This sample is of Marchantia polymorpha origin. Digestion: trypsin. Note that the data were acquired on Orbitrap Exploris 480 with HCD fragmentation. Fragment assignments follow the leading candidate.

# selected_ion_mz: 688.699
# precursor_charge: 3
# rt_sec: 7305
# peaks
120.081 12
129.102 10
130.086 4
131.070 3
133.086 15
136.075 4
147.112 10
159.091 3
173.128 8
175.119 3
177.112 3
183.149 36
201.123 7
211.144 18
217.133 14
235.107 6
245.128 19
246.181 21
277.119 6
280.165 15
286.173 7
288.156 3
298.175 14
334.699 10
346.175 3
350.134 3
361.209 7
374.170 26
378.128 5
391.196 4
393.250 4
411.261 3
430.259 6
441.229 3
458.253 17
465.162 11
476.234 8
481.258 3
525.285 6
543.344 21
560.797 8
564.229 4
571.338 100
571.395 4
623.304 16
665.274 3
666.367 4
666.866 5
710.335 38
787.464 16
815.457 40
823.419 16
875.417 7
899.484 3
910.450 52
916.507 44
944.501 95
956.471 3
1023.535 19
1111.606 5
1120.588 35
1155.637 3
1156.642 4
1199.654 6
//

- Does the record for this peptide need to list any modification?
  No modification to report.

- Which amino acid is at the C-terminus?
  K (lysine).

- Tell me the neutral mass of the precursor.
  2063.075 Da, from (m/z − 1.00728) × 3.

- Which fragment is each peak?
  b5 = 571.338, b8 = 944.501, y8 = 910.450, a8 = 916.507, b7 = 815.457, y6 = 710.335, int. LP-CO = 183.149, y10 = 1120.588, int. PFE = 374.170, y2 = 246.181, a5 = 543.344, y9 = 1023.535, int. PF = 245.128, int. LP = 211.144, b4 = 458.253, y5 = 623.304, y7 = 823.419, a7 = 787.464, int. PLS-H2O = 280.165, int. PLS = 298.175, int. PF-CO = 217.133, Imm-F = 120.081, int. SFDD = 465.162, b6++ = 334.699, y1-H2O = 129.102, y1 = 147.112, y4 = 476.234, int. LS-CO = 173.128, y10++ = 560.797, b5++ = 286.173, int. LS = 201.123, y3 = 361.209, a4 = 430.259, int. SF = 235.107, int. FE = 277.119, int. FDD = 378.128, y1-NH3 = 130.086, int. SIS = 288.156, int. SFD = 350.134, b4-NH3 = 441.229, int. PLSI = 411.261

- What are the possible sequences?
  RGMILPFEPLSISFDDVK
Assignment confidence: very high, 99%

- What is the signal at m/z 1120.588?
  Peak at m/z 1120.588, assigned y10: the last 10 residues (PLSISFDDVK), charge 1+.

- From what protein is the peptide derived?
  ABC transporter domain-containing protein (AXG93_473s1180, A0A176W2H0), residues 905 to 922.

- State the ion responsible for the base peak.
  The annotation at m/z 571.338 is b5, which stands for the first 5 residues (RGMIL), charge 1+.